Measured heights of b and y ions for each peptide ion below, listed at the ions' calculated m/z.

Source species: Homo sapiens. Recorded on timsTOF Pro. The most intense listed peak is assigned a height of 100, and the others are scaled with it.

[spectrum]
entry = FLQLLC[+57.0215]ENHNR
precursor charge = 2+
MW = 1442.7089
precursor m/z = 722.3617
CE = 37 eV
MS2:
261.16(12) <b2>
289.16(33) <y2>
389.22(36) <b3>
426.22(44) <y3>
502.30(25) <b4>
540.26(38) <y4>
615.39(23) <b5>
669.31(78) <y5>
775.42(44) <b6>
829.34(100) <y6>
942.42(52) <y7>
1055.51(22) <y8>
1155.56(12) <b9>
1183.56(25) <y9>

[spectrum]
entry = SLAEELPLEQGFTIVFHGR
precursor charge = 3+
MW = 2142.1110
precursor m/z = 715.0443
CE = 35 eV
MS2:
201.12(68) <b2>
232.14(74) <y2>
272.16(22) <b3>
369.20(59) <y3>
401.20(45) <b4>
415.24(52) <y7++>
488.77(42) <y8++>
516.27(70) <y4>
517.28(31) <y9++>
530.25(44) <b5>
581.31(23) <y10++>
615.34(39) <y5>
643.33(35) <b6>
645.83(33) <y11++>
702.38(51) <y12++>
728.42(50) <y6>
740.38(20) <b7>
750.90(100) <y13++>
807.44(73) <y14++>
829.47(30) <y7>
871.96(36) <y15++>
936.49(37) <y16++>
972.00(39) <y17++>
976.54(30) <y8>
1033.56(44) <y9>
1161.62(8) <y10>
1167.59(34) <b11>
1290.66(36) <y11>

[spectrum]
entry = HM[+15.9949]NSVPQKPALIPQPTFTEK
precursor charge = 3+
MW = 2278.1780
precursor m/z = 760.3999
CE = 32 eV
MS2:
285.10(75) <b2>
377.20(49) <y3>
425.72(54) <y7++>
474.25(48) <y8++>
486.18(20) <b4>
518.26(44) <b9++>
524.27(20) <y4>
553.77(50) <b10++>
585.24(100) <b5>
610.32(57) <b11++>
666.86(36) <b12++>
671.37(72) <y12++>
682.30(42) <b6>
722.37(37) <y6>
779.41(49) <b14++>
810.36(42) <b7>
847.98(80) <y15++>
850.43(9) <y7>
938.45(24) <b8>
941.03(48) <y17++>
947.48(67) <y8>
952.00(39) <b17++>
998.05(55) <y18++>
1002.52(46) <b18++>
1341.74(8) <y12>